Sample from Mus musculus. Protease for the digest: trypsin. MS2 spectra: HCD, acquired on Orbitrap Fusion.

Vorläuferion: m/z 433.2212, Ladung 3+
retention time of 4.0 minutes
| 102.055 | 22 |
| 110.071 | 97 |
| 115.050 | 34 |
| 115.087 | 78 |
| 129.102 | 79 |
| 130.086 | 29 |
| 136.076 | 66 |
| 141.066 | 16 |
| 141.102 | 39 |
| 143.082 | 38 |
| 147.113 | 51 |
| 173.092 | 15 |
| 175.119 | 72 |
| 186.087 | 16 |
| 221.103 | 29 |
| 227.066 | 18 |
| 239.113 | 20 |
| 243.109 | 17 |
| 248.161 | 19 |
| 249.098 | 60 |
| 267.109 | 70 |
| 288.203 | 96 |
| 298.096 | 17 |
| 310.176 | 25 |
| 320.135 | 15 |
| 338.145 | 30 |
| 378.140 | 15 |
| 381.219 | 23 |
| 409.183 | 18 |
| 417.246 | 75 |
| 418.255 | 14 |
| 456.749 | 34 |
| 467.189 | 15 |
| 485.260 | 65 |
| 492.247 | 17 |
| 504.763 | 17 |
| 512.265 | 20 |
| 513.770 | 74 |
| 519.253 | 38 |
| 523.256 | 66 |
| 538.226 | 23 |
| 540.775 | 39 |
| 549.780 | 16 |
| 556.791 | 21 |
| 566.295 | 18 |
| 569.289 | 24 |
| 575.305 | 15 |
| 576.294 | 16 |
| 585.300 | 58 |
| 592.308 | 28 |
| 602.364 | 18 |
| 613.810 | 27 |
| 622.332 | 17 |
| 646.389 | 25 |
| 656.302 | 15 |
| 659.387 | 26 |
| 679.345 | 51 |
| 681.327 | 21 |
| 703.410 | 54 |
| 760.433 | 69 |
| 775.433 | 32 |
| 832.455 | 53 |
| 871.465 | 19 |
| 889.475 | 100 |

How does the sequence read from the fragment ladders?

The precursor appears at m/z 433.2212 with charge 3+; its neutral mass is 1296.642 Da.

y ions: C-terminus first, starting mass water plus a proton (19.018):
y1 175.119: +156.101 = R
y2 288.203: +113.084 = L/I
y3 417.246: +129.043 = E
y ion 659.387: +242.141 = a mass that would fit E + L/I, or K + N
y ion 760.433: +101.046 = T
y ion 889.475: +129.042 = E
From: last y ion; to: whole peptide (MH+); difference: 408.17 = an unread stretch

The b series is read from the N-terminus and starts from a proton (1.007):
b2 143.082: +142.075 = a mass that would fit A + A
b4 409.183: +266.101 = a mass that would fit E + H
b5 538.226: +129.043 = E

Putting the steps together: [142.075 Da][266.101 Da]ET[242.141 Da]ELR. This is not a full sequence. L stands for leucine or isoleucine, which have the same mass.

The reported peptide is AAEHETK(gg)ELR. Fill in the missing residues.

Gap 142.075 -> AA (142.074)
Gap 266.101 -> EH (266.102)
Gap 242.141 -> K(gg) (242.138)
Calculated mass 1296.642 Da; observed 1296.642 Da.

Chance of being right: 99%
Peak annotations:
102.055  immonium E
110.071  immonium H
115.087  a2
143.082  b2
175.119  y1
288.203  y2
320.135  AEH-H2O internal
338.145  AEH internal
409.183  b4
417.246  y3
467.189  AEHE internal
504.763  y7-H2O²⁺
513.770  y7²⁺
538.226  b5
569.289  y8-H2O²⁺
613.810  y9²⁺
659.387  y4
760.433  y5
871.465  y6-H2O
889.475  y6
Probably mixed in: GGAGVGSMTK [z=2] - b2 115.050, y1 147.113, b3 186.087, b4 243.109, y2 248.161, y5 523.256, y7 679.345